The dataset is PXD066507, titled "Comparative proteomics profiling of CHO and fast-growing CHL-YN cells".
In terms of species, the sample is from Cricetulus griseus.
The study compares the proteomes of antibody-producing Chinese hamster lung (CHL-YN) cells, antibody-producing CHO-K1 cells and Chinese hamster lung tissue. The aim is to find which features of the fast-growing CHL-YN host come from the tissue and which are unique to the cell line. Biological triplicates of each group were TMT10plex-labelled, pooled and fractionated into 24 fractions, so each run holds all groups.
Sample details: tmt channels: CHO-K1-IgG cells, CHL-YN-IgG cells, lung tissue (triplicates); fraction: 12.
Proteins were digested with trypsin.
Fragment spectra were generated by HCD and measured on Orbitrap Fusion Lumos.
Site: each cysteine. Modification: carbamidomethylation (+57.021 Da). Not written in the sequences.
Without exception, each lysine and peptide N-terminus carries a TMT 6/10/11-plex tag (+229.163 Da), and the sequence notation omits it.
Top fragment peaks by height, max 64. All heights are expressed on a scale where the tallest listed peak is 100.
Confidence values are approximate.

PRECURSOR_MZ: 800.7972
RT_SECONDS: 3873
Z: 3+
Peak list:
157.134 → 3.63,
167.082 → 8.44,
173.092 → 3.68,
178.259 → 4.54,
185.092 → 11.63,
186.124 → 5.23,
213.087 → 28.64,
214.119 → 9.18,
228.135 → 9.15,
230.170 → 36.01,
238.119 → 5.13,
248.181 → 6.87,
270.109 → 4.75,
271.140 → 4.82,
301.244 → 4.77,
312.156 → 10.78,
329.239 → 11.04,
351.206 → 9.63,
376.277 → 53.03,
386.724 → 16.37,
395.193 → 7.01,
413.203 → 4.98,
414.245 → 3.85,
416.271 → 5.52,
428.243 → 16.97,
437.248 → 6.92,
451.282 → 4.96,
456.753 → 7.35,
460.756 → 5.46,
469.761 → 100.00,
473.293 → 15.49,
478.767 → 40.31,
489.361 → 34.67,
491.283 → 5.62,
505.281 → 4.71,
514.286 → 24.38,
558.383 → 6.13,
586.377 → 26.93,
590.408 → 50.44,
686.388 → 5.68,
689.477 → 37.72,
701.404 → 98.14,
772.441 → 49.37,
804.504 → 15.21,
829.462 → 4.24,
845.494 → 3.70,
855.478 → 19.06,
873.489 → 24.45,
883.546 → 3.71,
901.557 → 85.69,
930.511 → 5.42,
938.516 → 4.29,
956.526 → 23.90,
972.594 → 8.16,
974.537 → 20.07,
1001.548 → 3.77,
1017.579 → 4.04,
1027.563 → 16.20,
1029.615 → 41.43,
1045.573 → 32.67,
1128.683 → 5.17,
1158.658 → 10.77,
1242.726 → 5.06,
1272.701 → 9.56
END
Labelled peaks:
376.28 y1
489.36 y2
590.41 y3
689.48 y4
804.50 y5
901.56 y6
451.28 y6 2+
972.59 y7
1029.62 y8
1128.68 y9
1242.73 y10
329.24 b1
416.27 b2
473.29 b3
586.38 b4
701.40 b5
772.44 b6
873.49 b7
974.54 b8
1045.57 b9
1158.66 b10
1272.70 b11
883.55 y6-H2O
855.48 b7-H2O
956.53 b8-H2O
1027.56 b9-H2O
301.24 a1
558.38 a4
845.49 a7
1017.58 a9
173.09 internal-AT
185.09 internal-PD-CO
186.12 internal-NV-CO
213.09 internal-PD
214.12 internal-NV
228.14 internal-LN
271.14 internal-NVG
312.16 internal-PDV
413.20 internal-PDVT
230.17 intact tag
Top candidate: VSGIDATTALNVGAPDVTLK - 99%
PTMs: only the fixed ones
Molecular formula: C100[13C]8H184N24[15N]2O34
Calculated monoisotopic mass: 2399.3677 Da
Mass error: +0.8 ppm
Matched intensity: 74%
Cleavages seen: 19 of 19